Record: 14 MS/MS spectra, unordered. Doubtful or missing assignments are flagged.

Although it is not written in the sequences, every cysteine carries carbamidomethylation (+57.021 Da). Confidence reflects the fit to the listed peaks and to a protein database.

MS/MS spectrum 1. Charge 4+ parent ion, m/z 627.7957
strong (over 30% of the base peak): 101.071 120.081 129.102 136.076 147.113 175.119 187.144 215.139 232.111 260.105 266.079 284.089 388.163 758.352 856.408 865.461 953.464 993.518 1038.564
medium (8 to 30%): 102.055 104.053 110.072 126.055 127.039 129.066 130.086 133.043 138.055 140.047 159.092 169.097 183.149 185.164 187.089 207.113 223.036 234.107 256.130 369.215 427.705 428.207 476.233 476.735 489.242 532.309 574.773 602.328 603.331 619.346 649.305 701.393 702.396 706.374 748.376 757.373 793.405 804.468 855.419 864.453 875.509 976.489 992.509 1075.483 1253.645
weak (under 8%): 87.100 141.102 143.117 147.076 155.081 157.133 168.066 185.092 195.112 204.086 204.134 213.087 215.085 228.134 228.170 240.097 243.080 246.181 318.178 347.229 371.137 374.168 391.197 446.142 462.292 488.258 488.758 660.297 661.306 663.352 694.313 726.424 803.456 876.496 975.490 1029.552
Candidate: no peptide assigned

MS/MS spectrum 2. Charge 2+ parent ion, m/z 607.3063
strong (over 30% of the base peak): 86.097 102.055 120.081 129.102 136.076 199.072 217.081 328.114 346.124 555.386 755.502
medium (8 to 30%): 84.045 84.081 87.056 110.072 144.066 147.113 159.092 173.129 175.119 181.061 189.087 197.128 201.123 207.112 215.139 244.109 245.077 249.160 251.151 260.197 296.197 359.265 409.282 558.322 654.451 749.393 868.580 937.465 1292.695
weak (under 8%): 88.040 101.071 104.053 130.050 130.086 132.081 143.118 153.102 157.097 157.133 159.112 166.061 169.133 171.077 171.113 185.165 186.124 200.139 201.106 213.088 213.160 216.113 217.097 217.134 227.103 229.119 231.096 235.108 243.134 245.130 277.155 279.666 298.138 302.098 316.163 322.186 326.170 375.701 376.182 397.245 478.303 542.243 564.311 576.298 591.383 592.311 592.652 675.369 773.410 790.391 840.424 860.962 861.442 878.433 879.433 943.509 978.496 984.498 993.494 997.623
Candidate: IYFDVSIGGDK, 70% or other, 30%
Peak labels:
mz,ion
147.113,y1
376.182,y4
576.298,y6
675.369,y7
790.391,y8
937.465,y9
277.155,b2
129.102,y1-H2O
130.086,y1-NH3
249.160,a2
84.081,imm(K-NH3)
86.097,imm(L/I)
88.040,imm(D)
120.081,imm(F)
136.076,imm(Y)

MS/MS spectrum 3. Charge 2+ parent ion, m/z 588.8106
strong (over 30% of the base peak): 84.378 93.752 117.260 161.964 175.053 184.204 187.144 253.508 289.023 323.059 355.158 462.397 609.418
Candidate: GPEAERAYRK, 45% or other, 55%
Peak labels:
mz,ion
355.158,b4

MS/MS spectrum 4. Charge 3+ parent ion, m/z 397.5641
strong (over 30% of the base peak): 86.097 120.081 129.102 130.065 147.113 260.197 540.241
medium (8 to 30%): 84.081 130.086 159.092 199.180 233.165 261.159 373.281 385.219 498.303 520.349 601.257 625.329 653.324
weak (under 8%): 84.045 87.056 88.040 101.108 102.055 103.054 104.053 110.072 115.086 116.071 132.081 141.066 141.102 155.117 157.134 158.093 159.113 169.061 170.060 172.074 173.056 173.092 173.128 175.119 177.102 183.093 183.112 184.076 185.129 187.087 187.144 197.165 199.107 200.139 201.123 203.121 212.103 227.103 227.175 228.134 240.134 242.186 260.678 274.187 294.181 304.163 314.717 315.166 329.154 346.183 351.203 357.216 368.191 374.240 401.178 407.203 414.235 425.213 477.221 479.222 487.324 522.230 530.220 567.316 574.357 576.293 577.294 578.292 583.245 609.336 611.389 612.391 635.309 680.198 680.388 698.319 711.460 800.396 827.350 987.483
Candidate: unidentified

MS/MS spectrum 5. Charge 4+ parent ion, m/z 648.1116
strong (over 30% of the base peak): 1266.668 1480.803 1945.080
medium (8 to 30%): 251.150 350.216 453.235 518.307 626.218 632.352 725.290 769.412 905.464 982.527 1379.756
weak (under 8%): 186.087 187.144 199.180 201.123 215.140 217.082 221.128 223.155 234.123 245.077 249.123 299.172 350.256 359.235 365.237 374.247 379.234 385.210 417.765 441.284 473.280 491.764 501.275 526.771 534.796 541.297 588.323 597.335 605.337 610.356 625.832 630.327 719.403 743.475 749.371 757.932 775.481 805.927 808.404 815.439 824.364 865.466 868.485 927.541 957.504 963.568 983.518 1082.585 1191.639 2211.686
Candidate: unknown

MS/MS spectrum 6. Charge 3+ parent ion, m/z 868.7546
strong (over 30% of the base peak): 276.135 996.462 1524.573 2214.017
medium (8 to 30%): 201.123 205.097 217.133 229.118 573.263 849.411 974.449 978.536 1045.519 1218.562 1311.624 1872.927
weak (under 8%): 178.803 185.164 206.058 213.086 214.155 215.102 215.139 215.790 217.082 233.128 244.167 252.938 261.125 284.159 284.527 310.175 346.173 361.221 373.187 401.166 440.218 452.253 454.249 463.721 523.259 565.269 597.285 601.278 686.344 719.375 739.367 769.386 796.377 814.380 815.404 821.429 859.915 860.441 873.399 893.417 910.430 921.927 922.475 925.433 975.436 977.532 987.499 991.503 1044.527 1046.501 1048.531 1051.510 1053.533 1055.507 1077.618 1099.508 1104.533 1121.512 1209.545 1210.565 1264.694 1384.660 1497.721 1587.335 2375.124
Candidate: not identified

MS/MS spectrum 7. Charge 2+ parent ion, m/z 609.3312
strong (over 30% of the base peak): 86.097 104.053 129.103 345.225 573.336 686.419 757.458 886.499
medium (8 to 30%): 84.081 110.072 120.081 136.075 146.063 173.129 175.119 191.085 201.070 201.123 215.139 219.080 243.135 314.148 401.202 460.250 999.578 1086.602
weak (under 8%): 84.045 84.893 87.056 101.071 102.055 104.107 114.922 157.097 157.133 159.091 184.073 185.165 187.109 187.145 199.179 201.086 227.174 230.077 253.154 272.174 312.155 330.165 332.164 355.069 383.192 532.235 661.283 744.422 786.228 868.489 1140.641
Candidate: none found

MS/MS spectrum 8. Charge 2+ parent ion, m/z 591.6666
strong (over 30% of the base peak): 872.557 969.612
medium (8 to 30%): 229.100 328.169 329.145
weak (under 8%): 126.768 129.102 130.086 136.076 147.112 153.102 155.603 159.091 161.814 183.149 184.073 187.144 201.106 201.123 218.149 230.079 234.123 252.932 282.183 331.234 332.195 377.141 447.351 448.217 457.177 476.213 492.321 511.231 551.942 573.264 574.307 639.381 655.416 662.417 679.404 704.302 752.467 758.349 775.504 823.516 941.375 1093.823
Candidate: unassigned

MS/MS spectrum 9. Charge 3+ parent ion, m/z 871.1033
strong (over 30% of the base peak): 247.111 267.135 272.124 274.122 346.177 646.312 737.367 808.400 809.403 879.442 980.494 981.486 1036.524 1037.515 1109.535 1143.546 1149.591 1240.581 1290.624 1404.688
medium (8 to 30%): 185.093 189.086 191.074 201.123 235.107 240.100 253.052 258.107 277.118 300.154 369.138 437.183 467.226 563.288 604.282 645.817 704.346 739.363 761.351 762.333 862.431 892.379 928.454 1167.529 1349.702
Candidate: STTGDTATVDEAISLLGYLVHYER, 90%
Chemical formula: C114H179N29O41
Precursor error: +2.6 ppm
Peak labels:
mz,ion
467.226,y3
604.282,y4
1036.524,y8
1149.591,y9
1349.702,y11
808.400,y22³⁺
189.086,b2
980.494,y17-H2O²⁺
272.124,b3-H2O

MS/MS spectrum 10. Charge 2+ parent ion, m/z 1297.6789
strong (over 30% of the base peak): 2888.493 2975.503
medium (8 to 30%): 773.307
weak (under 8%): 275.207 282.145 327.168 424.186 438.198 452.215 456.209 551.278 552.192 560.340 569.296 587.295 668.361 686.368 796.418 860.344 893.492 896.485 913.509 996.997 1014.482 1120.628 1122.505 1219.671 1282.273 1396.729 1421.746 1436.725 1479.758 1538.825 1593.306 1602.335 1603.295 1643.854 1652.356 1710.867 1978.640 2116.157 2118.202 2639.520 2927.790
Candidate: unassigned

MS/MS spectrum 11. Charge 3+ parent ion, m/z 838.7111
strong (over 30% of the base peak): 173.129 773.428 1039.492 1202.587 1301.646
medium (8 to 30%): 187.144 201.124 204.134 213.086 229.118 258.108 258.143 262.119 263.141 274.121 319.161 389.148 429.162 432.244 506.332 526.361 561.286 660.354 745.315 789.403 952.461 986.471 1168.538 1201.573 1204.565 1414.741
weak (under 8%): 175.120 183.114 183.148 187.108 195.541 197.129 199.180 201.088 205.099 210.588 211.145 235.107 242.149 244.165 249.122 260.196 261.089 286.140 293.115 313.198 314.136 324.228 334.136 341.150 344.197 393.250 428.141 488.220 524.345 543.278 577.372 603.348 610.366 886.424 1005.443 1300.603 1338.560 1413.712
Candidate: not identified

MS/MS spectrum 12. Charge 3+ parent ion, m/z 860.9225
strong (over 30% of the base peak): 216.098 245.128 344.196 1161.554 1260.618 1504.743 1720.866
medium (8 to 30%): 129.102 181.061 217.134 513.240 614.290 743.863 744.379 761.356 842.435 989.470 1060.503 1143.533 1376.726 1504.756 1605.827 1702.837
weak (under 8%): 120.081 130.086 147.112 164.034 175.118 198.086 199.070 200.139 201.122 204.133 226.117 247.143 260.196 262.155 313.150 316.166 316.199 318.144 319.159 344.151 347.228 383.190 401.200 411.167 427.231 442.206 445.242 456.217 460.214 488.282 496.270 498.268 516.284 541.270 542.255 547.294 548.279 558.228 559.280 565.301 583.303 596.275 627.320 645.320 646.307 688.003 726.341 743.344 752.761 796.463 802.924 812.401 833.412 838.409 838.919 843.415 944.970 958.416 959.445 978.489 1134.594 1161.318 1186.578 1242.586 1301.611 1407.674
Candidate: no peptide assigned

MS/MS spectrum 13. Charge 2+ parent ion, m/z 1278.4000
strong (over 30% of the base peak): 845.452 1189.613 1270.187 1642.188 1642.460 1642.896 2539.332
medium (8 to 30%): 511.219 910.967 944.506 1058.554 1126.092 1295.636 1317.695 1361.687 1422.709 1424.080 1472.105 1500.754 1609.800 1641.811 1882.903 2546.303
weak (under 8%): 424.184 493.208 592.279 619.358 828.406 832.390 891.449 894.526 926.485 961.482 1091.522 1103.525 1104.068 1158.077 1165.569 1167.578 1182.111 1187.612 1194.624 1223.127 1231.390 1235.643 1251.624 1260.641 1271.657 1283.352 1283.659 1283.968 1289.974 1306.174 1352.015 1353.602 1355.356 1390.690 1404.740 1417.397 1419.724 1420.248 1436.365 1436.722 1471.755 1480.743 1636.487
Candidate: no reliable match

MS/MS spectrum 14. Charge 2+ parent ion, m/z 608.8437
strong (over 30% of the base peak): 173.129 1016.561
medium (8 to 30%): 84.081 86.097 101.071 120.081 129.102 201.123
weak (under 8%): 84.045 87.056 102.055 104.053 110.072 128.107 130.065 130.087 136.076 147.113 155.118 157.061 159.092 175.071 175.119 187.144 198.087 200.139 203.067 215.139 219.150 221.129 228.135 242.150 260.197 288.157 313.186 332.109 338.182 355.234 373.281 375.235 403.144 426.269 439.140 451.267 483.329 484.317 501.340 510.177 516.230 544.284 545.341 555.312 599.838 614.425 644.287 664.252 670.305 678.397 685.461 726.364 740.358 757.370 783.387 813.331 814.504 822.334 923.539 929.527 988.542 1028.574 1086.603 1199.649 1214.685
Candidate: SLSVADSPSLLK, 55% or other, 45%
Peak labels:
mz,ion
147.113,y1
260.197,y2
373.281,y3
929.527,y9
1016.561,y10
201.123,b2
288.157,b3
757.370,b8
129.102,y1-H2O
130.087,y1-NH3
173.129,a2
599.838,prec-H2O²⁺
175.071,int(DS-CO)
203.067,int(DS)
84.081,imm(K-NH3)
86.097,imm(L/I)

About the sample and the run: The sample comes from Nematostella vectensis. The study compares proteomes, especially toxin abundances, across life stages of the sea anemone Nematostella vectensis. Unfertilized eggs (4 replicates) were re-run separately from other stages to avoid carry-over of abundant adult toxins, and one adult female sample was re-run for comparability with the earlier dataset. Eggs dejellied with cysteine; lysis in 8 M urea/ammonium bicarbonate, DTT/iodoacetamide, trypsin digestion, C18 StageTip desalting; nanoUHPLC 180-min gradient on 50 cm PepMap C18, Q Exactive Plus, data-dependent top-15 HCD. The sample was digested using trypsin. Note that fragments of known charge are reported as if singly charged.